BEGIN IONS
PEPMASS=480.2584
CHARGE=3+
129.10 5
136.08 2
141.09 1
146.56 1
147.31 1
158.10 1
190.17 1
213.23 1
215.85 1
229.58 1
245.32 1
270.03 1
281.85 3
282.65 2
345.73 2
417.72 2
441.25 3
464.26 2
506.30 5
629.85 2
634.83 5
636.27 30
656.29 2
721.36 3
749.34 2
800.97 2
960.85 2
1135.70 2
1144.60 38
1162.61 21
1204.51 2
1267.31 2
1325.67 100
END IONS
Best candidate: LGAQLDILAPVKY, carrying a calcium ion in place of two protons (+37.947 Da) at an undetermined site
Confidence: very weak
Observed mass: 1437.753 Da
Assigned peaks: 136.08: Y immonium; 506.30: y4; 634.83: y11++; 636.27: b6; 721.36: a7; 749.34: b7; 1325.67: y12

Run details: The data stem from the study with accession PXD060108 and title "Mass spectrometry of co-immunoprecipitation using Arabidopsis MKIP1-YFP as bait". The sample derives from Arabidopsis thaliana. Sample details: strain: Col-0; extract: anti-YFP co-immunoprecipitate. The proteins were cleaved with trypsin. MS instrument: Q Exactive. The software merged each recognised isotope cluster into one peak at charge 1.